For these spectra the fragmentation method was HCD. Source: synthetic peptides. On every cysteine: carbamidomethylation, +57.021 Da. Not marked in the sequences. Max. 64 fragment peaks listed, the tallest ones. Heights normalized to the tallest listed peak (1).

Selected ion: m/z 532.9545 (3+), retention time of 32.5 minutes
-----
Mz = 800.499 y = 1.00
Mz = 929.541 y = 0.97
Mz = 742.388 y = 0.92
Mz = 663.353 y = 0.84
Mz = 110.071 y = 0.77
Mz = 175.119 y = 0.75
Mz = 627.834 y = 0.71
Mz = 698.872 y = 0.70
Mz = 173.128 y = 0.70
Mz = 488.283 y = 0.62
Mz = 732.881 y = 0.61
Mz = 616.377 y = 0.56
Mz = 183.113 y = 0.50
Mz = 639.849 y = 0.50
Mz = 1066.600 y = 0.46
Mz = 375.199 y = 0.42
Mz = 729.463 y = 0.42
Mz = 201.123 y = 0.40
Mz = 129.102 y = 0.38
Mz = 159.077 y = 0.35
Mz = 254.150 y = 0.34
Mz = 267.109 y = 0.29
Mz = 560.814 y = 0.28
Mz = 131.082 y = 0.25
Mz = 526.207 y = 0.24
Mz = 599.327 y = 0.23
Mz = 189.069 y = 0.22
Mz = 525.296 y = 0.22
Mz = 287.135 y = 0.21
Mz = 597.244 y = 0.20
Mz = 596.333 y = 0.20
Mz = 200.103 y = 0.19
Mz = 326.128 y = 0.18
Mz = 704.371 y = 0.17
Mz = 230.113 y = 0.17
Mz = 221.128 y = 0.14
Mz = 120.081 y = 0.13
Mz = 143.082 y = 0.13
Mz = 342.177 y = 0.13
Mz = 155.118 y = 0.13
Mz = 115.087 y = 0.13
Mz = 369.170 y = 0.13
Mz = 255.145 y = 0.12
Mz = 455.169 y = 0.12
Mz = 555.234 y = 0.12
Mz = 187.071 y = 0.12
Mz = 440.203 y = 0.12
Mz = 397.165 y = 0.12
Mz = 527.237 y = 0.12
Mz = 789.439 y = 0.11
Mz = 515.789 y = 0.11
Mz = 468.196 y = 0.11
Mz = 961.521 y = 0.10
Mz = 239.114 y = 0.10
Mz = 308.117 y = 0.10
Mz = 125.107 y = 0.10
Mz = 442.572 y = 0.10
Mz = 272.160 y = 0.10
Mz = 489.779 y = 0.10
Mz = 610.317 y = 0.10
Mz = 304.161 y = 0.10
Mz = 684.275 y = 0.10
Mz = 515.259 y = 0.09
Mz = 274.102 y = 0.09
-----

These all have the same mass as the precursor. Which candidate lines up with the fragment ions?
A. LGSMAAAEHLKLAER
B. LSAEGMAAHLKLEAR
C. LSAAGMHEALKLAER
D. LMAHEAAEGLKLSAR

Candidate C. A count of matched b and y ions gives 8 for A, 10 for B, 16 for C and 2 for D.

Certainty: 99%
Annotated peaks: y1 at 175.12, y2 at 304.16, y3 at 375.20, y4 at 488.28, y5 at 616.38, y6 at 729.46, y7 at 800.50, y8 at 929.54, y9 at 1066.60, y10++ at 599.33, y11++ at 627.83, y12++ at 663.35, y12+++ at 442.57, y13++ at 698.87, y14++ at 742.39, b2 at 201.12, b3 at 272.16, y2-NH3 at 287.14, y9-NH3++ at 525.30, b2-H2O at 183.11, b3-H2O at 254.15, a2 at 173.13, AA-CO internal at 115.09, SA-CO internal at 131.08, AA internal at 143.08, SA internal at 159.08, GM internal at 189.07, AAG internal at 200.10, SAA internal at 230.11, HE-CO internal at 239.11, HE internal at 267.11, GMH internal at 326.13, AGMH internal at 397.17, GMHE internal at 455.17, imm H at 110.07